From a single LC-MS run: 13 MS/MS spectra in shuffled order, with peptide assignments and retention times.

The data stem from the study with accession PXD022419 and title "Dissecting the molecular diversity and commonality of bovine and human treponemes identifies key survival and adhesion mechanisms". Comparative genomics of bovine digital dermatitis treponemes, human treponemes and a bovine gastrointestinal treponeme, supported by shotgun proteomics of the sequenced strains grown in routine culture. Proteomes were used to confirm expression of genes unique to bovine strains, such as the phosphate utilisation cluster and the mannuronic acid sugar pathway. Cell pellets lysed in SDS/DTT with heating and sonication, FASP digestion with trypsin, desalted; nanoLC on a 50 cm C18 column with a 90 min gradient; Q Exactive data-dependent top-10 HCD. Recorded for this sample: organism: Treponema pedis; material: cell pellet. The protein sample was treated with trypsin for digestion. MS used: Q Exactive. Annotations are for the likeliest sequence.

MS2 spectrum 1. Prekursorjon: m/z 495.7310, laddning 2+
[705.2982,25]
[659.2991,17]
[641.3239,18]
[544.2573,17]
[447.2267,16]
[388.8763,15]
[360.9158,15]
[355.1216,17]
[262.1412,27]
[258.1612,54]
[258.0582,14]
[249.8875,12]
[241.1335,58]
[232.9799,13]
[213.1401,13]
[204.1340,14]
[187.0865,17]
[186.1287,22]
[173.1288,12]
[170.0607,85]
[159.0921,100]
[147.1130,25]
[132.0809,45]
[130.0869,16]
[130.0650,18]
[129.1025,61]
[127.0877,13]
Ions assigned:
Imm-W: 159.0921
y1-H2O: 129.1025
a2: 258.1612
y2: 262.1412
y1: 147.1130
y6: 705.2982
y4: 447.2267
y1-NH3: 130.0869
First choice: WVEENADK
Estimated probability: 0.99
Alternatives: none in contention
RT (min): 21.7

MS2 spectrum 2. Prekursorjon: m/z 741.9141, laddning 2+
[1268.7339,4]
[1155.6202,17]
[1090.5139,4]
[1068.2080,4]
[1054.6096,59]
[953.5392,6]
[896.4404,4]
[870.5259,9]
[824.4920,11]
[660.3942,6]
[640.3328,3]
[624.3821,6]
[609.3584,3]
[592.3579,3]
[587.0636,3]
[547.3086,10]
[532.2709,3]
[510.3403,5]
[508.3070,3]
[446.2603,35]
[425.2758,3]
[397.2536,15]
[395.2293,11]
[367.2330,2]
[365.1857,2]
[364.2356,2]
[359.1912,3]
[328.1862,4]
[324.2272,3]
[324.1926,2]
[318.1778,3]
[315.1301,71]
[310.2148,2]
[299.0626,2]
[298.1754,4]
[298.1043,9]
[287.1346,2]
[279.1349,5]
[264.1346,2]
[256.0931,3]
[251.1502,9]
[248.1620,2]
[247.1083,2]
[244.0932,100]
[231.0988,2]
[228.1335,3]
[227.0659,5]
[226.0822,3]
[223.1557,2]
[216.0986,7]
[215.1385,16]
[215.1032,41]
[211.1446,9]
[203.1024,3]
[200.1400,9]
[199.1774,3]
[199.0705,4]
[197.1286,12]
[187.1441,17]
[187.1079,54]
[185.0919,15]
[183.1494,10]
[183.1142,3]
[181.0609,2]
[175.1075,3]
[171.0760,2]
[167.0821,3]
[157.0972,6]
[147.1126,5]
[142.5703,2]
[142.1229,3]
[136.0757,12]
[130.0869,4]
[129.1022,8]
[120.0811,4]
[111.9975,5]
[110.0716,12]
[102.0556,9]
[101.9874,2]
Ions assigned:
y9: 1054.6096
a2: 187.1079
b2: 215.1032
y10: 1155.6202
y3: 397.2536
Imm-H: 110.0716
y7: 824.4920
Imm-E: 102.0556
y1-H2O: 129.1022
y8: 953.5392
y5: 624.3821
y4: 510.3403
y1: 147.1126
y1-NH3: 130.0869
y11: 1268.7339
b3: 328.1862
internal-LHL: 364.2356
First choice: DVITTETVNLHLK
Estimated probability: 0.98
Alternatives: none in contention
Another precursor seems to contribute: NEALPSPIITPTTK (2+), giving b2 244.0932, y2 248.1620, b3 315.1301, y4 446.2603, y5 547.3086, y6 660.3942, y8 870.5259
RT (min): 44.2

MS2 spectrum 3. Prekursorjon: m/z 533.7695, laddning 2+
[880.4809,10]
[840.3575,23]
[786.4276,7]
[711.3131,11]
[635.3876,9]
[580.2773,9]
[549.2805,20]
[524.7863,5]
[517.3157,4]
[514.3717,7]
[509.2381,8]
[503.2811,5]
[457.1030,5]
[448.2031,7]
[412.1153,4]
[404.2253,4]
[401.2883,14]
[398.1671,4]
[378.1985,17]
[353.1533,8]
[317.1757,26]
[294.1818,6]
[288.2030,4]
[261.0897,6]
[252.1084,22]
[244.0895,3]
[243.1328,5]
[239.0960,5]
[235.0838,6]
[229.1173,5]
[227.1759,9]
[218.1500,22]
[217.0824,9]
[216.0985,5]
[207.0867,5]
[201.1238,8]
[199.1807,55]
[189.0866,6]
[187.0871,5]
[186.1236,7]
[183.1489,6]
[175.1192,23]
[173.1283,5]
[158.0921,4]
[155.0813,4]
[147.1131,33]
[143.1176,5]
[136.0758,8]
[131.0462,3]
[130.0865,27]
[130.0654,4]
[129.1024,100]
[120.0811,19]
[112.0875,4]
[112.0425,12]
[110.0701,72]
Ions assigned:
y1-H2O: 129.1024
a2: 199.1807
y1: 147.1131
y1-NH3: 130.0865
y8: 840.3575
y4: 378.1985
y7: 711.3131
y6: 580.2773
b2: 227.1759
y5: 509.2381
First choice: LIEMAMSGSK
Estimated probability: 0.99
Alternatives: none in contention
RT (min): 34.9

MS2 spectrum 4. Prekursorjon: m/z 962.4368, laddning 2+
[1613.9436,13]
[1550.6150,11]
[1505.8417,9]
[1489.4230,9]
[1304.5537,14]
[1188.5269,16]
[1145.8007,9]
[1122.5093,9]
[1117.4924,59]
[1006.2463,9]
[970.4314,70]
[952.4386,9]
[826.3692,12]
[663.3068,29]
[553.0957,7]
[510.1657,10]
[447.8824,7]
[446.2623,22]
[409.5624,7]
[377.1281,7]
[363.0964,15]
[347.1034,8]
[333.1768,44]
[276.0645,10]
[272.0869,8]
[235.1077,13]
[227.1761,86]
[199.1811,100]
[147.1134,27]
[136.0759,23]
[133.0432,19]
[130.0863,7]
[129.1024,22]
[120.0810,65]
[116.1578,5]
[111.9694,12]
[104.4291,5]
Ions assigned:
a2: 199.1811
b2: 227.1761
y9: 970.4314
Imm-F: 120.0810
y10: 1117.4924
y3: 333.1768
y6: 663.3068
y1: 147.1134
Imm-Y: 136.0759
y4: 446.2623
y1-H2O: 129.1024
Imm-C(cam): 133.0432
y11: 1188.5269
internal-SC(+57.02)D: 363.0964
internal-FS: 235.1077
y7: 826.3692
y14: 1550.6150
internal-FSC(+57.02)D: 510.1657
internal-C(+57.02)D: 276.0645
internal-C(+57.02)DA: 347.1034
y1-NH3: 130.0863
First choice: ILFSC(+57.02)DAFGSYGC(+57.02)IGEK
Estimated probability: 0.99
Alternatives: none in contention
RT (min): 58.9

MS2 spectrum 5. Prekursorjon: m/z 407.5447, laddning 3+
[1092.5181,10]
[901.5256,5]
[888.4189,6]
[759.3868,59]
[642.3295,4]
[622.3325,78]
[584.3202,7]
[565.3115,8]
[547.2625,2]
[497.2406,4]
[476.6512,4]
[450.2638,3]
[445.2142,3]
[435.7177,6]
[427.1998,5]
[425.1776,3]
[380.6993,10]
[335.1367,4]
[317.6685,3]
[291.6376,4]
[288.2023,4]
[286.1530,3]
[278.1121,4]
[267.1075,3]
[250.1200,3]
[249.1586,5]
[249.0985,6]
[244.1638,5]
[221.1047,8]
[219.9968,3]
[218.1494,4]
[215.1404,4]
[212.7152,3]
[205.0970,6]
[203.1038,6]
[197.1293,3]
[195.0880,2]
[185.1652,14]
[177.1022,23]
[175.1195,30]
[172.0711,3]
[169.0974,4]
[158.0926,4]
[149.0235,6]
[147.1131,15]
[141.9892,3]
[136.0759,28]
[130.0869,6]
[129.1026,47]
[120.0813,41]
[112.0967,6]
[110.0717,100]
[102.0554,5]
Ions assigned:
Imm-H: 110.0717
y5: 622.3325
y6: 759.3868
Imm-F: 120.0813
y1: 175.1195
Imm-Y: 136.0759
internal-GF-CO: 177.1022
y9: 1092.5181
y4: 565.3115
y7: 888.4189
internal-EH-H2O: 249.0985
internal-GF: 205.0970
y7-H2O 2+: 435.7177
Imm-E: 102.0554
internal-NY: 278.1121
y2: 288.2023
y1-NH3: 158.0926
b2-NH3: 169.0974
internal-GNY: 335.1367
b5-NH3 2+: 291.6376
b4-NH3: 445.2142
internal-EH: 267.1075
internal-NY-CO: 250.1200
internal-GN: 172.0711
internal-HG: 195.0880
First choice: KGFEHGNYIR
Estimated probability: 0.99
Alternatives: none in contention
RT (min): 28.8

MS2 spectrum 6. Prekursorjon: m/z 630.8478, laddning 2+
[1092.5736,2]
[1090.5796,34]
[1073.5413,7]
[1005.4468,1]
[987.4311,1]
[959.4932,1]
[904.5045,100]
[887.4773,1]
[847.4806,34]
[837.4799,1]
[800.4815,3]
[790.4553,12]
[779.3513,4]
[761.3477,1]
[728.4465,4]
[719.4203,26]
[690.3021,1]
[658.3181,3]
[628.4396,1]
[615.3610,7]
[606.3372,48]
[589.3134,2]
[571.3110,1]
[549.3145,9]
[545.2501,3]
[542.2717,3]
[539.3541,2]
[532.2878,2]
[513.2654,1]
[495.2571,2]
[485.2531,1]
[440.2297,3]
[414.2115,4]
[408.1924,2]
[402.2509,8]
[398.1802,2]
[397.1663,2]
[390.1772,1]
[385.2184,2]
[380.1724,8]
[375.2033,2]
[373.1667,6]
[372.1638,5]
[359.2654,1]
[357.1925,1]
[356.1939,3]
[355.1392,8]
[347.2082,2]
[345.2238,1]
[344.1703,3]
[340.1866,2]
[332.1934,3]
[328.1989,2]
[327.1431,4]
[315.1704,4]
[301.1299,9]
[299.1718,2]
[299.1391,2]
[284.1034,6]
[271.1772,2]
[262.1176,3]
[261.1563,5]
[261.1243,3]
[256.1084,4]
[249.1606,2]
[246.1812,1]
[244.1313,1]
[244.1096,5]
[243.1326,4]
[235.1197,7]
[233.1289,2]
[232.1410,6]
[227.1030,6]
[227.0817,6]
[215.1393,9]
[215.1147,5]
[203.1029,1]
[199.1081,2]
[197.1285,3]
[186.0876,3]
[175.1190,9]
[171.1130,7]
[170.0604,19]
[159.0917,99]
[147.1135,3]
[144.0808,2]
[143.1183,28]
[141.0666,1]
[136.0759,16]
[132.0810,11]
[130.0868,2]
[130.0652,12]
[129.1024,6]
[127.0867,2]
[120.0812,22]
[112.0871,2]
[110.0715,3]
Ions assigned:
y10: 904.5045
Imm-W: 159.0917
y6: 606.3372
y9: 847.4806
y11: 1090.5796
a2: 143.1183
y7: 719.4203
Imm-F: 120.0812
y8: 790.4553
internal-WGG: 301.1299
y5: 549.3145
y1: 175.1190
y4: 402.2509
b2: 171.1130
y11-NH3: 1073.5413
y2: 232.1410
internal-WG: 244.1096
internal-WGGA: 372.1638
y2-NH3: 215.1147
b4: 414.2115
internal-GFG: 262.1176
b6: 542.2717
internal-GGA: 186.0876
y5-NH3: 532.2878
internal-GGAL: 299.1718
y6-NH3: 589.3134
internal-LGFG: 375.2033
Imm-R-NH3: 112.0871
y3-NH3: 328.1989
y4-NH3: 385.2184
y3: 345.2238
b3: 357.1925
y10-NH3: 887.4773
First choice: AVWGGALGFGIGR
Estimated probability: 0.99
Alternatives: none in contention
Another precursor seems to contribute: HPYFYAPELLYYANK (3+), giving y1 147.1135, b2 235.1197, y2 261.1563, y3 332.1934, b3 398.1802, y4 495.2571, b4 545.2501, y5 658.3181, b6 779.3513, b8 1005.4468
RT (min): 59.6

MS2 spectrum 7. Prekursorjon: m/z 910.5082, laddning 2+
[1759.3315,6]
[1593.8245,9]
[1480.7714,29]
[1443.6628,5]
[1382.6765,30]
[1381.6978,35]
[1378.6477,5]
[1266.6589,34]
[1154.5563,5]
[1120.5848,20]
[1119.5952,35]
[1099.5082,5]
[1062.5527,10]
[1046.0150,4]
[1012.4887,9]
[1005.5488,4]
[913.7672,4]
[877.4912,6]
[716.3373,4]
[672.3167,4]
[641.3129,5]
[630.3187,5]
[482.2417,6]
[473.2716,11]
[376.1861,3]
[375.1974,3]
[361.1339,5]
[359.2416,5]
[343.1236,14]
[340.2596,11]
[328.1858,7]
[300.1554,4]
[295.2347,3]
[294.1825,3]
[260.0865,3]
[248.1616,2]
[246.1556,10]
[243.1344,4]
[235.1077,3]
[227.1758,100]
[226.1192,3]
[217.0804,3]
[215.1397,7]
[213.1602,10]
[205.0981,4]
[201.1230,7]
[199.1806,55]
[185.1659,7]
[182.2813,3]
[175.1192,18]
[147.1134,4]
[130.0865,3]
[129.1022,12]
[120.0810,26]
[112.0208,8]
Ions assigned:
b2: 227.1758
a2: 199.1806
y10: 1119.5952
y12: 1381.6978
y11: 1266.6589
y13: 1480.7714
Imm-F: 120.0810
y1: 175.1192
b3: 340.2596
internal-IV: 213.1602
y2: 246.1556
y9: 1062.5527
y14: 1593.8245
internal-IVD: 328.1858
internal-IV-CO: 185.1659
y7: 877.4912
y3: 359.2416
y8: 1005.5488
internal-FG: 205.0981
First choice: ILIVDFGGQYNQLIAR
Estimated probability: 0.99
Alternatives: none in contention
RT (min): 65.5

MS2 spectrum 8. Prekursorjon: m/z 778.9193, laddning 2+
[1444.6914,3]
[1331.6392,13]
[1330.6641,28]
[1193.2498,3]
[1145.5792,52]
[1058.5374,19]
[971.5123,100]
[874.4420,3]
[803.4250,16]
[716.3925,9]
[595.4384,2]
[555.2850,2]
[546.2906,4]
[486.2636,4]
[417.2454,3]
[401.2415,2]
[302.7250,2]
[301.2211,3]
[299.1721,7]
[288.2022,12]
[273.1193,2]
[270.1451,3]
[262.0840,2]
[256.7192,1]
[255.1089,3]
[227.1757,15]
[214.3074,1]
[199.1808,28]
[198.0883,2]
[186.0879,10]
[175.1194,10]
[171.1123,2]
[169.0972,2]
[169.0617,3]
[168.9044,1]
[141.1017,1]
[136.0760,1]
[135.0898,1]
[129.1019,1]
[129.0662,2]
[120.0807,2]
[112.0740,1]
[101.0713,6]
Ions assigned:
y9: 971.5123
y11: 1145.5792
y13: 1330.6641
a2: 199.1808
y10: 1058.5374
y7: 803.4250
b2: 227.1757
y2: 288.2022
internal-GQ: 186.0879
y1: 175.1194
y6: 716.3925
internal-LGQ: 299.1721
Imm-Q: 101.0713
y9 2+: 486.2636
y4: 546.2906
y3: 417.2454
internal-GQS-H2O: 255.1089
internal-GQS: 273.1193
internal-LG: 171.1123
internal-PA: 169.0972
internal-PA-CO: 141.1017
First choice: ILGQSSPASGIEEIR
Estimated probability: 0.99
Alternatives: none in contention
RT (min): 44.0

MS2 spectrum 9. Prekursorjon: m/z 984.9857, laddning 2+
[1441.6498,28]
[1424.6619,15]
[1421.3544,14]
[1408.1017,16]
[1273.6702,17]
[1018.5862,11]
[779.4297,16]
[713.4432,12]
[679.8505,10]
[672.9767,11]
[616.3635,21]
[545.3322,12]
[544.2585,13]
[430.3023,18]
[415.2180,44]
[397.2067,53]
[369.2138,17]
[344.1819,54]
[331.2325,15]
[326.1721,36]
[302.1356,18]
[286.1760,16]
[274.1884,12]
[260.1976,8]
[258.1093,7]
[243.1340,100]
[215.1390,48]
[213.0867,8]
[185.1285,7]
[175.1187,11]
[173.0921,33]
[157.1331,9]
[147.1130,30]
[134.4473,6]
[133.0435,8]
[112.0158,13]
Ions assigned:
b2: 243.1340
b3: 344.1819
b4-H2O: 397.2067
a2: 215.1390
b4: 415.2180
b3-H2O: 326.1721
internal-TA: 173.0921
y1: 147.1130
y13: 1441.6498
y6: 616.3635
y4: 430.3023
internal-ETA: 302.1356
internal-TAI: 286.1760
y7: 779.4297
y3: 331.2325
y5: 545.3322
internal-AI-CO: 157.1331
y2: 260.1976
Imm-C(cam): 133.0435
internal-AI: 185.1285
First choice: IETAIENTC(+57.02)GTYADVALK
Estimated probability: 0.99
Alternatives: none in contention
RT (min): 46.8

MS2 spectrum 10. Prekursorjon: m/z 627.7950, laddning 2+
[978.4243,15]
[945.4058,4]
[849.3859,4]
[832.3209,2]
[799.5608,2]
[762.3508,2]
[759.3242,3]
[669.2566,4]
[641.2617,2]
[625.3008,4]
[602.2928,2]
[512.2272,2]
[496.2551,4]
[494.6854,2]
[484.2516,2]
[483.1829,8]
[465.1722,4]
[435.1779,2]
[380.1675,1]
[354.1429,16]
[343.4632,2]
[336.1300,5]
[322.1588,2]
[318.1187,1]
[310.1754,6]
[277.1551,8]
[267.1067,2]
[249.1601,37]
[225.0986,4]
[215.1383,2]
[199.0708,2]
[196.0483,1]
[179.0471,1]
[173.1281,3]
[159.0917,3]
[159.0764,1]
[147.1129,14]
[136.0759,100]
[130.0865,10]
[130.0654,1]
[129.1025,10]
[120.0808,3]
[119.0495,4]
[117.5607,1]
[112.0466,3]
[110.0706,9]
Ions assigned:
Imm-Y: 136.0759
a2: 249.1601
y7: 978.4243
y1: 147.1129
y1-NH3: 130.0865
y1-H2O: 129.1025
Imm-H: 110.0706
internal-ESHE: 483.1829
b2: 277.1551
y2: 310.1754
internal-SH: 225.0986
y4: 625.3008
b7: 945.4058
y3: 496.2551
y6: 849.3859
Imm-W: 159.0917
b6: 759.3242
y5: 762.3508
internal-HE: 267.1067
b6 2+: 380.1675
First choice: YLESHEWYK
Estimated probability: 0.99
Alternatives: none in contention
RT (min): 34.0

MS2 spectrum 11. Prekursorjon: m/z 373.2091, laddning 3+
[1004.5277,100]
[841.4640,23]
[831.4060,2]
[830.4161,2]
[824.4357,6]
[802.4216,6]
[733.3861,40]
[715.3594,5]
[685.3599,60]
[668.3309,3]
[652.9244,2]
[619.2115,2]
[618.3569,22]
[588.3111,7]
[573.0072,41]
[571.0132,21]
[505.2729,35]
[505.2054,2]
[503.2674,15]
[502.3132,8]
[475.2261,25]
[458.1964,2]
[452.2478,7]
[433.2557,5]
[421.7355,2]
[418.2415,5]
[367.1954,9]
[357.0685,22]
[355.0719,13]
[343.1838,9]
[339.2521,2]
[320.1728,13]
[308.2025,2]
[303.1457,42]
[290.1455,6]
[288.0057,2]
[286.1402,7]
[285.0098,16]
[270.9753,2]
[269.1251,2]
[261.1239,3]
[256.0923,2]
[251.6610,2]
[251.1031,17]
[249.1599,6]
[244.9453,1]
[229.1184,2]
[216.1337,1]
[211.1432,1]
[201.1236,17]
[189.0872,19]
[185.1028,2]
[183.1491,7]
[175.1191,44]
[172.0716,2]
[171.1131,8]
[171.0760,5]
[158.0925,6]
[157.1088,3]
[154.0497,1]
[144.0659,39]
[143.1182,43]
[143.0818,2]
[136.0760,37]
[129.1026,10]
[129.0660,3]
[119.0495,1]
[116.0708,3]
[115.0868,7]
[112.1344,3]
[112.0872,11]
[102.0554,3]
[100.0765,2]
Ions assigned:
y8: 1004.5277
y6: 685.3599
y1: 175.1191
Imm-Y: 136.0760
y4: 475.2261
y7: 841.4640
Imm-R-NH3: 112.0872
y6 2+: 343.1838
y5: 588.3111
a2: 249.1599
y1-NH3: 158.0925
y7-NH3: 824.4357
b3: 433.2557
y6-NH3: 668.3309
Imm-E: 102.0554
y1-H2O: 157.1088
y4-NH3: 458.1964
First choice: LYRPIGNER
Estimated probability: 0.99
Alternatives: none in contention
Another precursor seems to contribute: DTGIDLSKDR (3+), giving y2 290.1455, y3 418.2415, y4 505.2729, y5 618.3569, y6 733.3861
RT (min): 26.1

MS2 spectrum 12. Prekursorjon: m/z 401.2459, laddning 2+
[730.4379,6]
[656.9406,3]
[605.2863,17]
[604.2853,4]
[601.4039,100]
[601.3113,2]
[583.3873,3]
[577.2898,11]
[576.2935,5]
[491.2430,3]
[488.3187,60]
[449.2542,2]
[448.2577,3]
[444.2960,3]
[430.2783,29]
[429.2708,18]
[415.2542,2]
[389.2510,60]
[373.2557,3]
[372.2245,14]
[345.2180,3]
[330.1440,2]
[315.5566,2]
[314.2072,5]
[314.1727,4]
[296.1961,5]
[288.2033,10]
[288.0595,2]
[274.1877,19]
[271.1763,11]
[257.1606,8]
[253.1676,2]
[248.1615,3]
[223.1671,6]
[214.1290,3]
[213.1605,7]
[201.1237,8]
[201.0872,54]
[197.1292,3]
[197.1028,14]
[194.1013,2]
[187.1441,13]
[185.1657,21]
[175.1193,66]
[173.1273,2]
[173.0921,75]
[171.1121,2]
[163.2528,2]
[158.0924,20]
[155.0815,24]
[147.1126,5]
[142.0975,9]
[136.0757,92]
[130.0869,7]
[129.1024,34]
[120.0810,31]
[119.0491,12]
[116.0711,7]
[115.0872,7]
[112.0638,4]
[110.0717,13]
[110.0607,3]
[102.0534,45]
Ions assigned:
y5: 601.4039
a2: 173.0921
y1: 175.1193
y4: 488.3187
y3: 389.2510
b2: 201.0872
internal-LV-CO: 185.1657
y1-NH3: 158.0924
y3-NH3: 372.2245
y2-NH3: 271.1763
y2: 288.2033
internal-VT: 201.1237
internal-LV: 213.1605
internal-LVT-H2O: 296.1961
internal-LVT: 314.2072
b3: 314.1727
y5-H2O: 583.3873
internal-VT-CO: 173.1273
First choice: AELVTLR
Estimated probability: 0.99
Alternatives: none in contention
RT (min): 32.9

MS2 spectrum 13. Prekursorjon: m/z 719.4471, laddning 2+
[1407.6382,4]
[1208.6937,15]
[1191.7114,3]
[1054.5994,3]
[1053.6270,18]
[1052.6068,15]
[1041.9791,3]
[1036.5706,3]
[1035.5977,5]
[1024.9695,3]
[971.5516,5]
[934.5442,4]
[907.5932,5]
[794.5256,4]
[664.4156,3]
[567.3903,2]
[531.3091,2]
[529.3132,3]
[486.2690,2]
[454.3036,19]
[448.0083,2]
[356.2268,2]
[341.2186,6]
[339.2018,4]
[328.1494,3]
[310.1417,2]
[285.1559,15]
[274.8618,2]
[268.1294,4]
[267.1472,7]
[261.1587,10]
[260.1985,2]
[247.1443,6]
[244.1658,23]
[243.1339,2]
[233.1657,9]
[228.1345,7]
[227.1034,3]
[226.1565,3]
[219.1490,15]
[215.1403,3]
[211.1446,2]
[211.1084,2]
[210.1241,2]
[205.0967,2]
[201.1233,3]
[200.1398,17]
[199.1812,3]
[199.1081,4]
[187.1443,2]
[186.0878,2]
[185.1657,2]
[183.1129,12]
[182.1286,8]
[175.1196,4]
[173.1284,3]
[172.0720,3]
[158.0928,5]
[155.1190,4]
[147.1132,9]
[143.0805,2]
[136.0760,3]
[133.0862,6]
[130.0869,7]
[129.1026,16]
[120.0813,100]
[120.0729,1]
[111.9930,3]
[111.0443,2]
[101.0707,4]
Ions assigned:
Imm-F: 120.0813
y2: 244.1658
y4: 454.3036
y1-H2O: 129.1026
internal-NGI: 285.1559
a2: 219.1490
y1: 147.1132
y1-NH3: 130.0869
b2: 247.1443
internal-LVQ: 341.2186
y8: 907.5932
Imm-Q: 101.0707
internal-QLP: 339.2018
y7: 794.5256
y2-H2O: 226.1565
y5: 567.3903
First choice: FVNGILVQLPLPK
Estimated probability: 0.99
Alternatives: none in contention
RT (min): 65.0